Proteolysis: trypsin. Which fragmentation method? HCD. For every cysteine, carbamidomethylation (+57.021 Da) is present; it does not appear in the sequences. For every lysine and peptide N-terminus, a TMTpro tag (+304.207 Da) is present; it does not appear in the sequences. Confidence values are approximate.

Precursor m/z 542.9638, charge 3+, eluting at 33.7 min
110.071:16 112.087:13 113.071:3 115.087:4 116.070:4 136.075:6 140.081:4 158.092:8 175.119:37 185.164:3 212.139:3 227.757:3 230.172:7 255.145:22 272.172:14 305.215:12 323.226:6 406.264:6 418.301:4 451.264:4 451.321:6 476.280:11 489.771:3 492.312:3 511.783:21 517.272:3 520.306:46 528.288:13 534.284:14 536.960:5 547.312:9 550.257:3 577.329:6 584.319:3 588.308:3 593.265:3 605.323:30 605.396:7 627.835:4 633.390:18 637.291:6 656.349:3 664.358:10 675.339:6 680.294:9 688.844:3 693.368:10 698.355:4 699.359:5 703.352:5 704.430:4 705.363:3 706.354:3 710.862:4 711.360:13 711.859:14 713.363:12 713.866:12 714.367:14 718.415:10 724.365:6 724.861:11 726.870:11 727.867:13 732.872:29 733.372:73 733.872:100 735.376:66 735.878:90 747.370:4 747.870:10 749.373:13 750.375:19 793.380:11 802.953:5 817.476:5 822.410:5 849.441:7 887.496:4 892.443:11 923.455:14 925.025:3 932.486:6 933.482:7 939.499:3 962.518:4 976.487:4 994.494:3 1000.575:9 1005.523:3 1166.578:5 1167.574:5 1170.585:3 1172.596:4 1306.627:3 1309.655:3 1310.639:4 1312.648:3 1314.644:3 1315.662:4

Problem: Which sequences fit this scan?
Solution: {"TNLATENQYLR": 0.99}

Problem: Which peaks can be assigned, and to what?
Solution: y1 175.119 | y3 451.264 | y5 693.368 | y6 822.410 | y7 923.455 | y8 994.494 | b1 406.264 | b2 520.306 | b3 633.390 | b4 704.430 | y1-NH3 158.092 | y8-H2O 976.487 | a2 492.312 | a3 605.396 | precursor-H2O^3 536.960 | Imm-R-NH3 112.087 | Imm-Y 136.075 | whole tag 305.215

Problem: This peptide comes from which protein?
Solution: Cell cycle progression protein 1 (CCPG1, Q9ULG6), residues 301 to 311.

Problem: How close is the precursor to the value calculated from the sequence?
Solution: m/z calculated: 542.9639. Resulting error: -0.1 ppm.

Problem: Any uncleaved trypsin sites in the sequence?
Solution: None present.

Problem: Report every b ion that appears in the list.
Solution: b1, b2, b3 and b4.